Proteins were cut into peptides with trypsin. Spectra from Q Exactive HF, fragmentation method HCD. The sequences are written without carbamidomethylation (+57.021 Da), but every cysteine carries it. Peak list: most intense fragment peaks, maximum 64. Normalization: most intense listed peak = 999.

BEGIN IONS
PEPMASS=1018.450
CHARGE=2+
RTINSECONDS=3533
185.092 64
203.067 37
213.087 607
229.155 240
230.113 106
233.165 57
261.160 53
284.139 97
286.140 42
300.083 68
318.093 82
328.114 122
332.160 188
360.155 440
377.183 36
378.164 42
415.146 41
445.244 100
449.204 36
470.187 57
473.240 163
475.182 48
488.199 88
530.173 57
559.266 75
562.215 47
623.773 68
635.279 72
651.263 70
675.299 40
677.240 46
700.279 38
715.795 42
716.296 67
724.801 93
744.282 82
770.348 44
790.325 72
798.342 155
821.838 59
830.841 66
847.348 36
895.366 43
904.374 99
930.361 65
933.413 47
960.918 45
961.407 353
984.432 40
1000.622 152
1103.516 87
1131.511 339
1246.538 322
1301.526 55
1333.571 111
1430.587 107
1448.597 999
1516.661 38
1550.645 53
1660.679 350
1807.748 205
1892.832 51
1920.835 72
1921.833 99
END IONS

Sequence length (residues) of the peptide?
17 amino acid residues.

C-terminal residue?
Proline, written P.

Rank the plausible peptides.
FTDRDYYGLDSDPDFLP
Est. probability: 0.99
Other candidates: nothing close

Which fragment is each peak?
185.09 [internal DP-CO], 203.07 [internal DS], 213.09 [internal DP], 229.16 [y2], 233.17 [internal FL-CO], 261.16 [internal FL], 286.14 [internal GLD], 300.08 [internal DSD-H2O], 318.09 [internal DSD], 328.11 [internal DPD], 360.16 [internal PDF], 415.15 [internal DSDP], 449.20 [internal YGLD], 473.24 [y4-H2O], 475.18 [internal DPDF], 623.77 [b10++], 635.28 [b5], 715.80 [b12-H2O++], 716.30 [b12-NH3++], 724.80 [b12++], 770.35 [a6], 798.34 [b6], 821.84 [b14-H2O++], 830.84 [b14++], 895.37 [b15-H2O++], 904.37 [b15++], 933.41 [a7], 960.92 [b16++], 961.41 [b7], 1103.52 [a9], 1131.51 [b9], 1246.54 [b10], 1333.57 [b11], 1430.59 [b12-H2O], 1448.60 [b12], 1516.66 [y13], 1660.68 [b14], 1807.75 [b15], 1892.83 [a16], 1920.84 [b16], 1921.83 [b16 M+1]

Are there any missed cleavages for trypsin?
Cleavage did not occur after R4; the total is 1.

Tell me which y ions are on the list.
y2 and y13.

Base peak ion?
That's b12 at m/z 1448.597, in other words the first 12 residues (FTDRDYYGLDSD), charge 1+.

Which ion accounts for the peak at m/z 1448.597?
At m/z 1448.597: b12, corresponding to the first 12 residues (FTDRDYYGLDSD), charge 1+.